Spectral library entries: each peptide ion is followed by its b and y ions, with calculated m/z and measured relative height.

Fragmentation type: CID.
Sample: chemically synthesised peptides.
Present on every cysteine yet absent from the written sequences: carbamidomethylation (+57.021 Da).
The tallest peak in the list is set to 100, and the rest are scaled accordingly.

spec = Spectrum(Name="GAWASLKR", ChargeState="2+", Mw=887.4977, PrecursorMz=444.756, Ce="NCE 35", ms2=[(129.066, 1, "b2"), (175.119, 16, "y1"), (252.169, 1, "y4^2+"), (303.214, 6, "y2"), (315.145, 19, "b3"), (380.727, 100, "y6^2+"), (386.182, 11, "b4"), (416.245, 21, "y7^2+"), (416.298, 21, "y3"), (473.214, 3, "b5"), (503.330, 50, "y4"), (574.367, 58, "y5"), (586.298, 3, "b6"), (714.393, 2, "b7"), (760.446, 12, "y6"), (831.484, 1, "y7")])

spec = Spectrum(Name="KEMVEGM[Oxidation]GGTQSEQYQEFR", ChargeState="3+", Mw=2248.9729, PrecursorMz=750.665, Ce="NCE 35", ms2=[(226.119, 1, "y3^2+"), (258.145, 3, "b2"), (290.148, 2, "y4^2+"), (309.152, 1, "b5^2+"), (322.187, 32, "y2"), (389.185, 7, "b3"), (411.180, 1, "b7^2+"), (435.709, 3, "y6^2+"), (439.691, 1, "b8^2+"), (451.230, 44, "y3"), (468.202, 2, "b9^2+"), (488.254, 25, "b4"), (500.230, 7, "y7^2+"), (518.726, 10, "b10^2+"), (543.746, 16, "y8^2+"), (579.289, 53, "y4"), (582.755, 11, "b11^2+"), (607.775, 18, "y9^2+"), (617.296, 52, "b5"), (626.271, 18, "b12^2+"), (658.299, 8, "y10^2+"), (674.318, 15, "b6"), (686.810, 10, "y11^2+"), (690.792, 15, "b13^2+"), (715.321, 24, "y12^2+"), (742.352, 100, "y5"), (754.821, 1, "b14^2+"), (788.838, 5, "y13^2+"), (817.349, 30, "y14^2+"), (821.353, 21, "b7"), (836.353, 41, "b15^2+"), (870.410, 55, "y6"), (878.375, 9, "b8"), (881.870, 13, "y15^2+"), (900.382, 38, "b16^2+"), (931.405, 11, "y16^2+"), (935.396, 9, "b9"), (964.904, 43, "b17^2+"), (999.453, 26, "y7"), (1036.444, 14, "b10"), (1038.438, 30, "b18^2+"), (1061.446, 9, "y18^2+"), (1086.485, 40, "y8"), (1164.502, 11, "b11"), (1214.544, 5, "y9"), (1251.534, 4, "b12"), (1315.591, 1, "y10"), (1372.613, 4, "y11"), (1380.577, 3, "b13"), (1429.634, 1, "y12"), (1508.636, 1, "b14"), (1671.699, 1, "b15")])

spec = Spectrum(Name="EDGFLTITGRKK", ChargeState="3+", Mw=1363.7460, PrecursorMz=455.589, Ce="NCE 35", ms2=[(138.108, 1, "y2^2+"), (147.113, 1, "y1"), (216.158, 1, "y3^2+"), (245.077, 2, "b2"), (275.208, 1, "y2"), (302.098, 1, "b3"), (431.309, 24, "y3"), (458.801, 100, "y8^2+"), (488.330, 1, "y4"), (532.335, 5, "y9^2+"), (560.846, 19, "y10^2+"), (589.378, 4, "y5"), (609.828, 2, "b11^2+"), (618.359, 3, "y11^2+"), (663.298, 1, "b6"), (702.462, 2, "y6"), (776.383, 1, "b7"), (803.510, 1, "y7"), (877.430, 1, "b8"), (916.594, 1, "y8"), (934.452, 1, "b9"), (1090.553, 1, "b10")])

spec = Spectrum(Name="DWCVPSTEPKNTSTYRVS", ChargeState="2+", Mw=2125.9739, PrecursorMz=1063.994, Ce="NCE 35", ms2=[(302.114, 2, "b2"), (361.219, 1, "y3"), (462.144, 16, "b3"), (524.283, 2, "y4"), (528.278, 1, "y9^2+"), (561.213, 4, "b4"), (576.804, 2, "y10^2+"), (625.330, 2, "y5"), (641.325, 1, "y11^2+"), (658.265, 1, "b5"), (691.849, 1, "y12^2+"), (708.317, 1, "b12^2+"), (712.362, 5, "y6"), (735.365, 2, "y13^2+"), (745.297, 1, "b6"), (751.833, 1, "b13^2+"), (783.892, 65, "y14^2+"), (802.357, 1, "b14^2+"), (813.410, 6, "y7"), (833.426, 14, "y15^2+"), (846.345, 2, "b7"), (913.441, 19, "y16^2+"), (927.453, 8, "y8"), (961.939, 5, "b16^2+"), (975.388, 7, "b8"), (1006.481, 61, "y17^2+"), (1011.473, 15, "b17^2+"), (1055.548, 6, "y9"), (1152.601, 66, "y10"), (1200.535, 1, "b10"), (1281.643, 10, "y11"), (1314.578, 3, "b11"), (1382.691, 5, "y12"), (1415.626, 2, "b12"), (1469.723, 6, "y13"), (1502.658, 1, "b13"), (1566.776, 100, "y14"), (1603.706, 1, "b14"), (1665.844, 5, "y15"), (1766.769, 1, "b15"), (1825.875, 1, "y16")])

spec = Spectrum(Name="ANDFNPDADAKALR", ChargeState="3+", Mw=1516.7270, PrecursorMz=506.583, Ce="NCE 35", ms2=[(175.119, 1, "y1"), (180.124, 1, "y3^2+"), (186.087, 9, "b2"), (244.171, 1, "y4^2+"), (279.690, 6, "y5^2+"), (288.203, 1, "y2"), (301.114, 9, "b3"), (337.203, 1, "y6^2+"), (359.240, 2, "y3"), (372.722, 8, "y7^2+"), (430.235, 3, "y8^2+"), (448.183, 4, "b4"), (478.762, 100, "y9^2+"), (487.335, 2, "y4"), (535.783, 86, "y10^2+"), (558.372, 1, "y5"), (562.226, 5, "b5"), (580.254, 1, "b11^2+"), (609.317, 46, "y11^2+"), (615.773, 1, "b12^2+"), (659.278, 1, "b6"), (666.831, 86, "y12^2+"), (672.315, 1, "b13^2+"), (673.399, 1, "y6"), (723.852, 7, "y13^2+"), (744.436, 1, "y7"), (774.305, 1, "b7"), (845.342, 1, "b8"), (859.463, 1, "y8"), (956.516, 1, "y9"), (960.369, 1, "b9"), (1031.406, 1, "b10"), (1070.559, 1, "y10"), (1159.501, 1, "b11")])

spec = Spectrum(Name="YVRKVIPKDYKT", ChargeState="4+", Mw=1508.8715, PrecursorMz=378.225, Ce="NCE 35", ms2=[(120.066, 9, "y1"), (124.584, 1, "y2^2+"), (206.116, 1, "y3^2+"), (210.124, 1, "b3^2+"), (216.139, 1, "b5^3+"), (218.787, 1, "y5^3+"), (248.160, 16, "y2"), (251.138, 7, "y6^3+"), (263.629, 34, "y4^2+"), (274.171, 10, "b4^2+"), (286.185, 4, "b7^3+"), (288.832, 1, "y7^3+"), (323.705, 34, "b5^2+"), (327.676, 2, "y5^2+"), (328.883, 55, "b8^3+"), (367.226, 100, "b9^3+"), (380.247, 2, "b6^2+"), (411.224, 52, "y3"), (416.587, 42, "y10^3+"), (419.240, 8, "b3"), (421.580, 9, "b10^3+"), (428.774, 46, "b7^2+"), (432.745, 21, "y7^2+"), (449.610, 46, "y11^3+"), (464.278, 97, "b11^3+"), (482.279, 3, "y8^2+"), (492.821, 56, "b8^2+"), (526.251, 40, "y4"), (546.327, 1, "y9^2+"), (547.335, 13, "b4"), (550.335, 35, "b9^2+"), (646.404, 6, "b5"), (654.346, 3, "y5"), (751.398, 6, "y6"), (759.488, 22, "b6"), (1099.662, 1, "b9")])

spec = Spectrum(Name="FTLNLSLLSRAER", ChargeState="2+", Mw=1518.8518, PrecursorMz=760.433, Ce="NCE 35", ms2=[(249.123, 6, "b2"), (304.162, 4, "y2"), (362.207, 2, "b3"), (366.212, 2, "y6^2+"), (375.199, 16, "y3"), (422.754, 3, "y7^2+"), (466.270, 6, "y8^2+"), (476.250, 12, "b4"), (522.812, 9, "y9^2+"), (531.300, 6, "y4"), (573.338, 5, "b10^2+"), (579.833, 11, "y10^2+"), (589.334, 13, "b5"), (618.332, 12, "y5"), (636.375, 31, "y11^2+"), (673.377, 3, "b12^2+"), (676.366, 6, "b6"), (686.899, 12, "y12^2+"), (731.416, 23, "y6"), (789.451, 4, "b7"), (844.500, 10, "y7"), (902.535, 5, "b8"), (931.532, 20, "y8"), (989.567, 2, "b9"), (1044.616, 6, "y9"), (1145.668, 15, "b10"), (1158.659, 6, "y10"), (1216.705, 8, "b11"), (1271.743, 2, "y11"), (1345.747, 100, "b12"), (1372.791, 1, "y12")])

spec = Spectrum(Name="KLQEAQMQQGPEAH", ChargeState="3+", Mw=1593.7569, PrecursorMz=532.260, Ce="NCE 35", ms2=[(156.077, 4, "y1"), (227.108, 8, "y4^2+"), (227.114, 8, "y2"), (242.186, 3, "b2"), (250.147, 1, "b4^2+"), (255.619, 3, "y5^2+"), (285.666, 1, "b5^2+"), (319.648, 9, "y6^2+"), (349.695, 9, "b6^2+"), (356.156, 1, "y3"), (370.245, 13, "b3"), (383.678, 14, "y7^2+"), (415.215, 18, "b7^2+"), (449.198, 21, "y8^2+"), (453.209, 31, "y4"), (479.245, 31, "b8^2+"), (499.287, 15, "b4"), (510.231, 100, "y5"), (513.227, 16, "y9^2+"), (543.274, 34, "b9^2+"), (548.746, 5, "y10^2+"), (570.325, 24, "b5"), (571.785, 28, "b10^2+"), (613.267, 12, "y11^2+"), (620.311, 6, "b11^2+"), (638.289, 48, "y6"), (677.296, 4, "y12^2+"), (684.832, 4, "b12^2+"), (698.383, 53, "b6"), (720.351, 4, "b13^2+"), (733.838, 3, "y13^2+"), (766.348, 12, "y7"), (829.424, 19, "b7"), (897.388, 7, "y8"), (957.482, 9, "b8"), (1025.447, 1, "y9"), (1085.541, 1, "b9"), (1142.562, 1, "b10"), (1225.527, 1, "y11"), (1239.615, 1, "b11")])

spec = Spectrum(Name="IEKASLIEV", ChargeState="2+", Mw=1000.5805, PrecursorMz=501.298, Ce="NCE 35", ms2=[(243.134, 23, "b2"), (247.129, 16, "y2"), (265.153, 1, "b5^2+"), (321.695, 1, "b6^2+"), (360.213, 8, "y3"), (371.229, 5, "b3"), (378.237, 4, "b7^2+"), (380.234, 1, "y7^2+"), (442.758, 100, "b8^2+"), (473.297, 5, "y4"), (529.298, 6, "b5"), (560.329, 2, "y5"), (631.366, 5, "y6"), (642.382, 20, "b6"), (755.466, 74, "b7"), (759.461, 39, "y7"), (884.509, 30, "b8"), (888.504, 6, "y8")])

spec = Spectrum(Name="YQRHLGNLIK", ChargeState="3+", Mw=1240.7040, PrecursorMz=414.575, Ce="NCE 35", ms2=[(147.113, 13, "y1"), (187.144, 1, "y3^2+"), (224.619, 1, "b3^2+"), (244.166, 1, "y4^2+"), (260.197, 3, "y2"), (292.129, 3, "b2"), (293.148, 16, "b4^2+"), (329.218, 12, "y6^2+"), (349.690, 19, "b5^2+"), (373.281, 2, "y3"), (378.201, 7, "b6^2+"), (397.748, 5, "y7^2+"), (435.222, 23, "b7^2+"), (448.230, 4, "b3"), (475.798, 23, "y8^2+"), (487.324, 4, "y4"), (491.764, 100, "b8^2+"), (539.828, 26, "y9^2+"), (544.345, 25, "y5"), (548.307, 34, "b9^2+"), (585.289, 18, "b4"), (657.429, 12, "y6"), (698.373, 2, "b5"), (755.395, 1, "b6"), (794.488, 1, "y7"), (869.438, 1, "b7"), (982.522, 3, "b8")])

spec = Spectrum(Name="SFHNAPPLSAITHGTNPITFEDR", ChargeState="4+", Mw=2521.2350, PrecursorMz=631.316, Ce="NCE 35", ms2=[(235.108, 1, "b2"), (279.127, 1, "b5^2+"), (283.632, 1, "y4^2+"), (290.146, 1, "y2"), (327.653, 1, "b6^2+"), (334.156, 4, "y5^2+"), (372.167, 1, "b3"), (376.180, 2, "b7^2+"), (419.188, 5, "y3"), (429.542, 1, "y11^3+"), (432.722, 2, "b8^2+"), (439.224, 3, "y7^2+"), (458.570, 1, "b13^3+"), (463.225, 1, "y12^3+"), (476.238, 1, "b9^2+"), (477.577, 1, "b14^3+"), (486.210, 1, "b4"), (496.246, 1, "y8^2+"), (500.920, 1, "y13^3+"), (511.260, 1, "b15^3+"), (511.756, 1, "b10^2+"), (524.599, 1, "y14^3+"), (546.770, 1, "y9^2+"), (549.274, 10, "b16^3+"), (557.247, 1, "b5"), (566.257, 11, "y4"), (568.298, 7, "b11^2+"), (575.280, 2, "y10^2+"), (591.304, 1, "y16^3+"), (623.655, 1, "y17^3+"), (653.002, 22, "b19^3+"), (654.299, 2, "b6"), (656.006, 1, "y18^3+"), (667.305, 87, "y5"), (687.352, 1, "b13^2+"), (694.334, 1, "y12^2+"), (745.039, 1, "b21^3+"), (750.876, 1, "y13^2+"), (751.352, 1, "b7"), (763.385, 1, "y21^3+"), (766.386, 8, "b15^2+"), (780.389, 1, "y6"), (783.382, 1, "b22^3+"), (786.394, 1, "y14^2+"), (812.408, 1, "y22^3+"), (823.408, 100, "b16^2+"), (829.910, 3, "y15^2+"), (864.436, 1, "b8"), (877.441, 1, "y7"), (928.476, 11, "b18^2+"), (934.979, 1, "y17^2+"), (951.468, 1, "b9"), (983.505, 1, "y18^2+"), (991.484, 1, "y8"), (1019.024, 1, "y19^2+"), (1022.505, 1, "b10"), (1052.534, 1, "b20^2+"), (1092.532, 1, "y9"), (1135.589, 1, "b11"), (1149.553, 1, "y10"), (1531.765, 1, "b15")])

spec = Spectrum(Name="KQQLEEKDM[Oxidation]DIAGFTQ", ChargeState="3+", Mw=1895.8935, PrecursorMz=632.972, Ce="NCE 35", ms2=[(248.124, 9, "y2"), (257.161, 1, "b2"), (314.177, 1, "b5^2+"), (385.219, 1, "b3"), (395.193, 1, "y3"), (442.745, 1, "b7^2+"), (452.214, 3, "y4"), (498.303, 1, "b4"), (500.259, 1, "b8^2+"), (523.251, 4, "y5"), (571.263, 1, "y10^2+"), (573.777, 1, "b9^2+"), (627.346, 14, "b5"), (631.290, 1, "b10^2+"), (687.832, 14, "b11^2+"), (700.306, 1, "y12^2+"), (723.351, 15, "b12^2+"), (751.861, 9, "b13^2+"), (756.389, 3, "b6"), (820.877, 1, "y14^2+"), (825.396, 80, "b14^2+"), (875.919, 100, "b15^2+"), (884.484, 3, "b7"), (884.907, 3, "y15^2+"), (898.398, 1, "y8"), (999.511, 1, "b8"), (1013.424, 1, "y9"), (1141.519, 1, "y10"), (1146.546, 1, "b9"), (1374.657, 1, "b11")])

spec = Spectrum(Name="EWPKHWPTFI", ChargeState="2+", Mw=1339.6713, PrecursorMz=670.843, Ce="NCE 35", ms2=[(279.170, 11, "y2"), (316.129, 9, "b2"), (380.218, 2, "y3"), (413.182, 3, "b3"), (477.271, 40, "y4"), (481.238, 3, "b7^2+"), (513.282, 100, "y8^2+"), (531.761, 6, "b8^2+"), (541.277, 4, "b4"), (605.296, 57, "b9^2+"), (606.322, 75, "y9^2+"), (800.409, 7, "y6"), (864.415, 18, "b6"), (928.504, 1, "y7"), (961.468, 3, "b7"), (1025.557, 38, "y8"), (1062.516, 3, "b8"), (1209.584, 1, "b9"), (1211.636, 1, "y9")])